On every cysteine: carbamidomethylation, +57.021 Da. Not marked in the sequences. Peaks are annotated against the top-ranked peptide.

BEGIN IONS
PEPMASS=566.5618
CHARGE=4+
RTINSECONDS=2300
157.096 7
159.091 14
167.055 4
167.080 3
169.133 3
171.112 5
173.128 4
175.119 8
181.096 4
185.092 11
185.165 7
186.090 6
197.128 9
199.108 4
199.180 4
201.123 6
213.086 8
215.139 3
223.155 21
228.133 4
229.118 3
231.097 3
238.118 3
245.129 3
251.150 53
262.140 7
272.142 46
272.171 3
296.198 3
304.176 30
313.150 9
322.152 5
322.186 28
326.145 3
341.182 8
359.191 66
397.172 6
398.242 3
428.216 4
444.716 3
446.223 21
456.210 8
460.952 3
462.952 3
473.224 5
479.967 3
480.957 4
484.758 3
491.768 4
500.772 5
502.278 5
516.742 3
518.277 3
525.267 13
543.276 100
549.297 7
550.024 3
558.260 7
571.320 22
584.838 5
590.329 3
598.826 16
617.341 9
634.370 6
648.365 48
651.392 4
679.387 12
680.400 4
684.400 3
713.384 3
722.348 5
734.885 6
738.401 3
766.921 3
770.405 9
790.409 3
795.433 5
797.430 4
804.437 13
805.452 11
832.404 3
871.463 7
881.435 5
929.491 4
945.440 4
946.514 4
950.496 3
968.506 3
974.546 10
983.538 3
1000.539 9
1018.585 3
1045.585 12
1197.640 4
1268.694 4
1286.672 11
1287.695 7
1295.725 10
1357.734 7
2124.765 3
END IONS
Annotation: internal PS-CO 157.096 | internal PS-H2O 167.080 | internal PV-CO 169.133 | internal GI 171.112 | internal PT-H2O 181.096 | internal PS 185.092 | internal PV 197.128 | internal PT 199.108 | internal PD 213.086 | a2 223.155 | internal GGI 228.133 | internal PF 245.129 | b2 251.150 | y2 262.140 | y5++ 272.142 | internal PVV 296.198 | b3-H2O 304.176 | internal PTGG 313.150 | internal PSH 322.152 | b3 322.186 | y3-H2O 341.182 | y3 359.191 | internal PSPD 397.172 | y4-H2O 428.216 | y4 446.223 | y10++ 484.758 | b9-H2O++ 491.768 | b9++ 500.772 | y5-H2O 525.267 | y5 543.276 | b10++ 549.297 | b11++ 598.826 | internal PSHPVV 617.341 | b12++ 648.365 | a6 651.392 | b6 679.387 | y7 713.384 | b14-H2O++ 738.401 | b15-H2O++ 766.921 | y8 770.405 | b16-H2O++ 795.433 | b16++ 804.437 | y10-H2O 950.496 | y10 968.506 | b9 1000.539 | b12 1295.725
Peptide: HLAPFLPSHPVVPTGGIPSPDK 99%
Elemental formula: C106H163N27O28
Calculated monoisotopic mass: 2262.2161 Da
Precursor error: +0.9 ppm
Share of listed intensity explained: 70%
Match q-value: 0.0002
Measured neutral mass: 2262.218 Da
Order not fixed by the main ion series: H1-L2, P4-L6, P7-H9, P13-T14, D21-K22

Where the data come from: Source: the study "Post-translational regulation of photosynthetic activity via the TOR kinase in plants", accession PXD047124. Taxon: Nicotiana benthamiana. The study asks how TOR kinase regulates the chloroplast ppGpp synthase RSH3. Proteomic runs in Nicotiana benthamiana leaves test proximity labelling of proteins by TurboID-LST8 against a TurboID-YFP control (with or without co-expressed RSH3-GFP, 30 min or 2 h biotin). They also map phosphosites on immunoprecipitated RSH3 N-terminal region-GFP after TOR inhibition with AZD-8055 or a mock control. Sample conditions: material: leaf; treatment: biotin labelling; time: 2 h; extract: streptavidin enrichment of biotinylated proteins. The protein sample was treated with trypsin for digestion. MS instrument: Q Exactive | fragmentation: HCD.